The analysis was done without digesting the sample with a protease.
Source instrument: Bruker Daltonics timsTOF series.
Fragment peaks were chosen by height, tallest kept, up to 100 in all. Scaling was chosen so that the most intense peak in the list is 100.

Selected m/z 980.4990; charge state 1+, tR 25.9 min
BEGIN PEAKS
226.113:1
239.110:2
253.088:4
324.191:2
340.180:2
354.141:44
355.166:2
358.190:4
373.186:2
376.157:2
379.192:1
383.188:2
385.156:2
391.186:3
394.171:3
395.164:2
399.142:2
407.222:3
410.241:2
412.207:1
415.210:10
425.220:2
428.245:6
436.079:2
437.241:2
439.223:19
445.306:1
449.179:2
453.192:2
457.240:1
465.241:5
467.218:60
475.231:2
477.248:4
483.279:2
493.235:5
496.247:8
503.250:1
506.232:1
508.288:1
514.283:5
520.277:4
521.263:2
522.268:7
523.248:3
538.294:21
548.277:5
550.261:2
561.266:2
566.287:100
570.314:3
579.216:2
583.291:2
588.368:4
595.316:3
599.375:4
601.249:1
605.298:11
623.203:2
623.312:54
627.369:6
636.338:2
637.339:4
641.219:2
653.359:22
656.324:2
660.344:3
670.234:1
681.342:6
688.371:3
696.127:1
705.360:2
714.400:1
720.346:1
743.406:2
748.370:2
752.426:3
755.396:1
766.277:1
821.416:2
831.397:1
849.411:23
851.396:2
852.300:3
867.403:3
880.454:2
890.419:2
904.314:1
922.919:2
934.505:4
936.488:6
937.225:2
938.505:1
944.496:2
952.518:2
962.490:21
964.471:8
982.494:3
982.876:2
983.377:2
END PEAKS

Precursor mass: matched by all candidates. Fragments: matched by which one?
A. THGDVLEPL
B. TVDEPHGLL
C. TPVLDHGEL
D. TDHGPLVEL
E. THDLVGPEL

Option E, THDLVGPEL. The counts of b and y ions that match are 4 for A, 1 for B, 2 for C, 4 for D and 11 for E.

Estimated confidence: 0.99
Fragment ions: y3 (358.190), y4 (415.210), y5 (514.283), y6 (627.369), b2 (239.110), b3 (354.141), b4 (467.218), b5 (566.287), b6 (623.312), b7 (720.346), b8 (849.411), y3-H2O (340.180), b5-H2O (548.277), b6-H2O (605.298), b8-H2O (831.397), a4 (439.223), a5 (538.294), a6 (595.316), a8 (821.416), precursor-H2O (962.490), int HD (253.088), int VGPE (383.188), int HDLV (465.241)